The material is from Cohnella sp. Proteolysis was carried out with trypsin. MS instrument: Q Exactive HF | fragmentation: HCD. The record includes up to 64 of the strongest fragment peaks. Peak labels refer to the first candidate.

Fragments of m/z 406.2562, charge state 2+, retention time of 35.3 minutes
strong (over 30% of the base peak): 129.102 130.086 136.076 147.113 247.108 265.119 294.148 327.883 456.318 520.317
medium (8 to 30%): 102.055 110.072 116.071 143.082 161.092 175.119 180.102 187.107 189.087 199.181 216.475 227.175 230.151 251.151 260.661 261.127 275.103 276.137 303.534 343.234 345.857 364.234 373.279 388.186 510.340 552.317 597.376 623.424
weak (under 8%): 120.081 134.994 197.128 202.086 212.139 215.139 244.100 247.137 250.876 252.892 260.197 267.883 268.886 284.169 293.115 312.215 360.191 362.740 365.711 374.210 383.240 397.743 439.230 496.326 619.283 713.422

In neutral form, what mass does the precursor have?
Evaluating 2 × (m/z − 1.00728) gives 810.498 Da.

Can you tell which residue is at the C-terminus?
Lysine, i.e. K.

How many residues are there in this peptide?
7 residues long.

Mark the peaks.
y1 147.11
y2 260.20
y3 373.28
y4 510.34
y5 623.42
y5^2+ 312.22
y6^2+ 362.74
b2 189.09
b4 439.23
b5 552.32
y1-H2O 129.10
y1-NH3 130.09
a2 161.09
parent-NH3^2+ 397.74
internal LHL 364.23
imm(H) 110.07

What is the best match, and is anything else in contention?
STLHLIK
Match probability: 99%

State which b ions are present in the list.
b2, b4 and b5.

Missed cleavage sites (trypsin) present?
There are none.